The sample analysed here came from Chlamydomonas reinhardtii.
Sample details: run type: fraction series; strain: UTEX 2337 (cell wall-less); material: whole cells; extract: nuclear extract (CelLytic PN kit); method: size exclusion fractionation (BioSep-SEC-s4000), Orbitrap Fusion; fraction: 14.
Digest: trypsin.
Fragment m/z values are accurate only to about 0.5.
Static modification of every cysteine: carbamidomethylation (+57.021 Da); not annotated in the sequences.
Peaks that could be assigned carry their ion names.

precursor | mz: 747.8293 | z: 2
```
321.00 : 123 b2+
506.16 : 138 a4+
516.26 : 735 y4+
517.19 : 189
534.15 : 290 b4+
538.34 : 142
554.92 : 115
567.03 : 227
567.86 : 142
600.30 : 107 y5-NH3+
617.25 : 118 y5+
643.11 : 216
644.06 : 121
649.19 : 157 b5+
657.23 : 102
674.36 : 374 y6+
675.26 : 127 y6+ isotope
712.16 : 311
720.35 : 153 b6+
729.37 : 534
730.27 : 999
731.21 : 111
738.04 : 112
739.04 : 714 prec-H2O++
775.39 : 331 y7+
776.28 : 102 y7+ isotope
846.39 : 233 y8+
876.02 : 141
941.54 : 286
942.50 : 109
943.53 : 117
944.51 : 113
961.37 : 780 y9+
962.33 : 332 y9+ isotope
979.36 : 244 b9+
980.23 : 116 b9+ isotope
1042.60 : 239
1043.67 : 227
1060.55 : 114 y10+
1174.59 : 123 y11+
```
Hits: {"CCNVDATGTPMLR": "secure, 99%"}
Modifications: only the fixed ones
Monoisotopic mass: 1493.6425 Da
Error: +1.0 ppm
Matched intensity: 54%
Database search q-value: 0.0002
From protein: HECT-type E3 ubiquitin transferase (CHLRE_01g012450v5, A0A2K3E5J0)
Measured neutral mass: 1493.644 Da
Stretches of unproven order: P10-R13